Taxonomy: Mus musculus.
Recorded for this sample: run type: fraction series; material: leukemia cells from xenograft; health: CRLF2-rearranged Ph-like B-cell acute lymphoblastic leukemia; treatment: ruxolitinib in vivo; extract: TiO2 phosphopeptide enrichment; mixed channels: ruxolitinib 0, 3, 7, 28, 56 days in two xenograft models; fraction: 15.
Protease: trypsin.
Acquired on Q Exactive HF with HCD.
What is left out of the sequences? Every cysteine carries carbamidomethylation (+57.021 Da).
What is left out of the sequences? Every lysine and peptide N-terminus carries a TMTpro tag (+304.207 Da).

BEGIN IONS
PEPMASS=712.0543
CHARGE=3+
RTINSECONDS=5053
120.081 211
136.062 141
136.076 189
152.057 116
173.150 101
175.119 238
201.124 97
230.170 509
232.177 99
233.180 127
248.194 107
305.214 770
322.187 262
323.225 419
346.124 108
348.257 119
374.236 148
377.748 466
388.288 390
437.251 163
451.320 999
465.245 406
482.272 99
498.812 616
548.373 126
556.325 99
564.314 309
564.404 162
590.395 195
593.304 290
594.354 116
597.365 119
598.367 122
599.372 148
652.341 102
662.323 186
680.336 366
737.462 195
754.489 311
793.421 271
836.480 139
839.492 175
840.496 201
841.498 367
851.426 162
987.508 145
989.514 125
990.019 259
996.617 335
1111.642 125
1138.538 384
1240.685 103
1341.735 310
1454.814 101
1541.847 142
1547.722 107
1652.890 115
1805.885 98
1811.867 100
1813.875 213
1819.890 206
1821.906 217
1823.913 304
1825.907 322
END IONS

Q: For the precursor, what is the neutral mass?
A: The expression (m/z − 1.00728) × 3 evaluates to 2133.141 Da.

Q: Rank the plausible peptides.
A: CQSLTEDLEFRK
Chance of being right: 0.99

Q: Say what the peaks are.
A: 451.32: y1 | 754.49: y3 | 377.75: y3²⁺ | 996.62: y5 | 498.81: y5²⁺ | 1111.64: y6 | 556.33: y6²⁺ | 1240.69: y7 | 1341.74: y8 | 1454.81: y9 | 1541.85: y10 | 465.25: b1 | 593.30: b2 | 680.34: b3 | 793.42: b4 | 1138.54: b7 | 590.40: y2-NH3 | 737.46: y3-NH3 | 1652.89: y11-NH3 | 662.32: b3-H2O | 437.25: a1 | 652.34: a3 | 201.12: SL internal | 346.12: TED internal | 120.08: imm F | 305.21: cleaved tag

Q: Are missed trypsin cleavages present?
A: missed=1; after R11.